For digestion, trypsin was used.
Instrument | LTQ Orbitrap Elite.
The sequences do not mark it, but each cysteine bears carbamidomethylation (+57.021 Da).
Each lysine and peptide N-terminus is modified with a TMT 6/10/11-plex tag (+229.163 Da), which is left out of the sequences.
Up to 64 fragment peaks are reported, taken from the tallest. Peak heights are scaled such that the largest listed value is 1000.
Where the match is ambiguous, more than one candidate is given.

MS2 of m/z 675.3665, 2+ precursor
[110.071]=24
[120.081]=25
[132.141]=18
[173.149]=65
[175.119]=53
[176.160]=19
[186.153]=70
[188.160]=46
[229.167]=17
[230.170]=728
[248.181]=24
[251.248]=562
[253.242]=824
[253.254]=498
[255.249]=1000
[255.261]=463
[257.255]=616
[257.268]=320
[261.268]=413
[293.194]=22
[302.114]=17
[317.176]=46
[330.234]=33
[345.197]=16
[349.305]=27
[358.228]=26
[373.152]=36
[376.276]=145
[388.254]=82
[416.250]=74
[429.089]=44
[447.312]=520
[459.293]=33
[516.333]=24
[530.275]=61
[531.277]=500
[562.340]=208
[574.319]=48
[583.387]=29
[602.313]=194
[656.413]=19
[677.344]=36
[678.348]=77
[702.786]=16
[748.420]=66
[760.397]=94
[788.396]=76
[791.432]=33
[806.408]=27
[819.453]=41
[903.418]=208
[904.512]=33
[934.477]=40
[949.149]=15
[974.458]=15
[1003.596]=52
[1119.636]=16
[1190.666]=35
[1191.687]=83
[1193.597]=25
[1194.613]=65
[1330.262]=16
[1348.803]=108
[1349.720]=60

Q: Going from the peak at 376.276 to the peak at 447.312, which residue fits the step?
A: Spacing 71.036 -> alanine (A), residue mass 71.037.

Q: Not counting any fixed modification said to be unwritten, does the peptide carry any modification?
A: Yes, deamidation on N5.

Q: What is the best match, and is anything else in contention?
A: WDAWN(deam)AK
Chance of being right: 99%
Runners-up: n/a

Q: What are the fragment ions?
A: tag ion (230.170) | internal DAW (373.152) | y1 (376.276) | a1 (388.254) | b1 (416.250) | y2 (447.312) | b2 (531.277) | y3 (562.340) | a3 (574.319) | b3 (602.313) | y4 (748.420) | a4 (760.397) | b4 (788.396) | y5 (819.453) | b5 (903.418) | y6 (934.477) | b6 (974.458) | prec (1349.720)

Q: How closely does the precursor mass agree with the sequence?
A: theoretical_mz=675.3663; error=+0.2 ppm.

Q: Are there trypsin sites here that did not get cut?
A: None were missed.